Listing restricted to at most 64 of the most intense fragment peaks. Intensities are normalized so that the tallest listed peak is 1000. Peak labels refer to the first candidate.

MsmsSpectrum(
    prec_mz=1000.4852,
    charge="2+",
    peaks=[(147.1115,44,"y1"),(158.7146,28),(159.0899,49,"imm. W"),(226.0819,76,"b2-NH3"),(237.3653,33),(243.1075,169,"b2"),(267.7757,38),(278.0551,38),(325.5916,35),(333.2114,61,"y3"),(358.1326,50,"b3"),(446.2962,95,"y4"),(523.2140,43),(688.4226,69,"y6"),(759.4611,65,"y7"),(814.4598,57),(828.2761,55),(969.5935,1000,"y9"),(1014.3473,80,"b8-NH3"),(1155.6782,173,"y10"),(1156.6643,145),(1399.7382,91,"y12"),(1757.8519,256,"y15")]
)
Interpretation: NQDNEDEWPLAEILSVK - confident
Molecular formula: C87H134N22O32 | Calculated monoisotopic mass: 1998.9535 Da | Precursor error: +1.2 ppm | Bond coverage: 10 of 16 | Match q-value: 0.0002 | Protein match: Histone acetyltransferase KAT5 (KAT5, Q92993) | Location: 19-35 | Order taken from the database: N1-Q2, N4-E5, D6-E7, P9-L10, E12-I13, S15-V16

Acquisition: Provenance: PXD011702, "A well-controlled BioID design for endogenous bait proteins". Origin (species): Homo sapiens. The sample: strain: HCT116; material: cells; treatment: doxorubicin and biotin; dose: doxorubicin 1 µM; biotin 50 µM; time: 24 h; medium: McCoy's 5A with dialyzed FBS; extract: streptavidin enrichment of biotinylated proteins. Proteins were digested with trypsin. Instrument used: Q Exactive. The software merged each recognised isotope cluster into one peak at charge 1.